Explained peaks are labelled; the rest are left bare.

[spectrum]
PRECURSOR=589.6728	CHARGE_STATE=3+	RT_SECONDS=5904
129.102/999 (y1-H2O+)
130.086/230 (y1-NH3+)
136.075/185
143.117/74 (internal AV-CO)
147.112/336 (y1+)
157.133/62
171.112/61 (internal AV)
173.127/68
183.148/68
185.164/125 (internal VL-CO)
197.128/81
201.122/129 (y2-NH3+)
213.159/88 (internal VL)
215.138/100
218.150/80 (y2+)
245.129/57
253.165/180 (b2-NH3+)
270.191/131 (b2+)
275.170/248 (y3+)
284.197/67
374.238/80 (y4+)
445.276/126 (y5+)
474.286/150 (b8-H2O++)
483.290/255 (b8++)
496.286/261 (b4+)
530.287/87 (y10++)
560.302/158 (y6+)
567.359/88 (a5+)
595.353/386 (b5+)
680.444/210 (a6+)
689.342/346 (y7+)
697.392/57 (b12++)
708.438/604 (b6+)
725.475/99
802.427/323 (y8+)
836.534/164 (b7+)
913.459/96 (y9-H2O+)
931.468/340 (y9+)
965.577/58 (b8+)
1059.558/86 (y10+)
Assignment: LRPEVLKEIQ[Deamidated]DAVGAK [99%]
Mods: deamidation on Q10 | Chemical formula: C78H135N21O25 | Share of listed intensity explained: 89% | Observed mass: 1765.997 Da | Order taken from the database: L1-R2, P3-E4

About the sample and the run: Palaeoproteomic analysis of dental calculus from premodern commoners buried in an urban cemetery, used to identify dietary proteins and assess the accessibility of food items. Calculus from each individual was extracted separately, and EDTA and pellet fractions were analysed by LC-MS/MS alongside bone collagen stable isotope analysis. Conditions of this sample: organism: Homo sapiens; material: dental calculus (archaeological). The sample was digested using trypsin. Spectra were recorded on Q Exactive Plus using HCD fragmentation.